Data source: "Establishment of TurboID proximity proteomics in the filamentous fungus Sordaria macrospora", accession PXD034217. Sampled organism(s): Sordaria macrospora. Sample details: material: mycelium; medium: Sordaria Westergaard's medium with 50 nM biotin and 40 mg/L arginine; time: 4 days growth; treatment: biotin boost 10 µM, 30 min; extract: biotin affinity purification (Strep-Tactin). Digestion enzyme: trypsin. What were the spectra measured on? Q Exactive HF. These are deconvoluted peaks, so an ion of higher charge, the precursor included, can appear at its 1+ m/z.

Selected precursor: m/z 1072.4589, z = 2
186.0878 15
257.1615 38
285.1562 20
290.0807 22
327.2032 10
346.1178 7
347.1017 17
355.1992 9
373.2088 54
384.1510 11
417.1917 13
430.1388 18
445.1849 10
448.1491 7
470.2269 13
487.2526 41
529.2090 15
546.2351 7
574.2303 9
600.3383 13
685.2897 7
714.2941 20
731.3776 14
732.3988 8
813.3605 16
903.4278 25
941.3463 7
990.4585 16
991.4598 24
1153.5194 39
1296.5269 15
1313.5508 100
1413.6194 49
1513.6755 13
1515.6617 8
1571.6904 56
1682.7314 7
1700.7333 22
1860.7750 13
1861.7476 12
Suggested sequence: AGGVC[Carbamidomethyl]EGTVC[Carbamidomethyl]YSGDMLNPT[Formyl]K
Probability correct: 0.90
Calculated mass: 2142.9020 Da; Matched intensity: 67%; Bonds covered: 13 of 19; Species: Sordaria macrospora; Measured neutral mass: 2142.903 Da
Matched peaks: 186.0878 b3 | 257.1615 a4 | 285.1562 b4 | 290.0807 int. C[Carbamidomethyl]E | 347.1017 int. C[Carbamidomethyl]EG | 355.1992 y3-18 | 373.2088 y3 | 417.1917 a5 | 445.1849 b5 | 448.1491 int. C[Carbamidomethyl]EGT | 470.2269 y4-17 | 487.2526 y4 | 546.2351 a6 | 574.2303 b6 | 600.3383 y5 | 714.2941 b8-18 | 731.3776 y6 | 813.3605 b9-18 | 903.4278 y8 | 990.4585 y9 | 1153.5194 y10 | 1296.5269 y11-17 | 1313.5508 y11 | 1513.6755 y13